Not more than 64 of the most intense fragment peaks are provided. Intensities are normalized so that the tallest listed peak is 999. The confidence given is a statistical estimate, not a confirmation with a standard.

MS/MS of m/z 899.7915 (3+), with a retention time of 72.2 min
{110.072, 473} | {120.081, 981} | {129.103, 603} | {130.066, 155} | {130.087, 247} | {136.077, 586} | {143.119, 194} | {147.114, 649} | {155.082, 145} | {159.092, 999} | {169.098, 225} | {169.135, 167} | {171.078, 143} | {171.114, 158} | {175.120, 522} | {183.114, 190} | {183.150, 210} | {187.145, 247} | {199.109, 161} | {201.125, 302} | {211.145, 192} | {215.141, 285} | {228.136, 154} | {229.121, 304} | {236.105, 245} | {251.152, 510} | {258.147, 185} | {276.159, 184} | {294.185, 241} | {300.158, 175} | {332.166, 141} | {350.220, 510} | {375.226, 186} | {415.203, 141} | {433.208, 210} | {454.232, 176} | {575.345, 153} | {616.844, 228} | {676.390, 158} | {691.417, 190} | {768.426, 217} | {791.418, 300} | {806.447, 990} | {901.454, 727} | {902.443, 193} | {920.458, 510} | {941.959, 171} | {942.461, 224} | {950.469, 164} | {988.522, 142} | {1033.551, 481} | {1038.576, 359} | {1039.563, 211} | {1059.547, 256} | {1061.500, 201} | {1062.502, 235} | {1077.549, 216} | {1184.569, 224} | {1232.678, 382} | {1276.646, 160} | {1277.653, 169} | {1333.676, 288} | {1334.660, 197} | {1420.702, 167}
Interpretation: LHVIDLDPSSVTSGGWLEDTSLVEK 99%
Molecular formula: C119H189N29O42; Calculated mass: 2696.3545 Da; Mass error: -0.7 ppm; Intensity explained: 51%; Backbone bonds with an ion: 16 of 24; Neutral mass: 2696.353 Da; Order taken from the database: L1-H2, I4-L6, P8-S10, V11-T12, G15-W16, S21-L22
What each peak is:
147.114	y(1) +K
276.159	y(2) +E
375.226	y(3) +V
575.345	y(5) +SL
676.390	y(6) +T
791.418	y(7) +D
920.458	y(8) +E
1033.551	y(9) +L
1276.646	y(11) +GW
1333.676	y(12) +G
1420.702	y(13) +S
251.152	b(2) +LH
350.220	b(3) +V
691.417	b(6) +IDL
806.447	b(7) +D
1077.549	b(10) +PSS
129.103	y(1)-H2O
130.087	y(1)-NH3
258.147	y(2)-H2O
130.066	y(2)-NH3^2+
902.443	y(8)-H2O
1059.547	b(10)-H2O
183.114	int VT-H2O
201.125	int VT
229.121	int ID
110.072	imm(H)
159.092	imm(W)
1277.653	y(11) iso1

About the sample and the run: Protease used: trypsin. Fragmentation used: HCD.